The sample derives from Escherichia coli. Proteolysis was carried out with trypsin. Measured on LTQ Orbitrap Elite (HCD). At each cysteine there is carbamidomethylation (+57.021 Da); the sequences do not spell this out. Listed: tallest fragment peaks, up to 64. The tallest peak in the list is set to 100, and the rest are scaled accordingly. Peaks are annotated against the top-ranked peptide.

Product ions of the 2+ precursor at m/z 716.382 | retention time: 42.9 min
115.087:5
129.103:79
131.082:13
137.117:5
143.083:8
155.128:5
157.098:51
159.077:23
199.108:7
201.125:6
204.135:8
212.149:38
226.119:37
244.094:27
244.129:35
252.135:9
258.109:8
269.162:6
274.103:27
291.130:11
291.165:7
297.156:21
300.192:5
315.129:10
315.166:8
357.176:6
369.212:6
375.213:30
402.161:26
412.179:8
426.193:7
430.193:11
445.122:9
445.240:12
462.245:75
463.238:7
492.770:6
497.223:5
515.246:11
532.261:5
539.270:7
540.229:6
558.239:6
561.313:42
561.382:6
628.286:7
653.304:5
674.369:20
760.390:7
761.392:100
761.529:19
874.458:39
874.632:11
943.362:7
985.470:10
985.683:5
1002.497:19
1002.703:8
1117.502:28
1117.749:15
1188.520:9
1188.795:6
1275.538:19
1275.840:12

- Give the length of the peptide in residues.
  It has 14 residues.

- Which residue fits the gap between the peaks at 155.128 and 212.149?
  Subtraction gives 57.021, which matches the residue mass of glycine (G) (57.021).

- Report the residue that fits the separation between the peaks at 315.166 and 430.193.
  Taking the difference yields 115.027, in agreement with aspartate (D), residue mass 115.027.

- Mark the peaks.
  a2 at 129.103, y4 at 462.245, b2 at 157.098, y5 at 561.313, y2 at 212.149, b3-H2O at 226.119, b3 at 244.129, y3 at 375.213, internal SAD at 274.103, internal DQ at 244.094, internal SADQ at 402.161, internal SA at 159.077, b4-H2O at 297.156, internal SA-CO at 131.082, b5 at 430.193, internal ADQ at 315.129, b5-H2O at 412.179, b4 at 315.166, internal DQI at 357.176, internal IS at 201.125, y1 at 155.128, y1-H2O at 137.117, internal SIV at 300.192

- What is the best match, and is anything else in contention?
  GVSADQISIVSYGK[+8.0142]
Confidence in the match: firm, 99%
Other candidates: nothing close

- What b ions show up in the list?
  b2, b3, b4 and b5.

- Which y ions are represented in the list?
  y1, y2, y3, y4 and y5.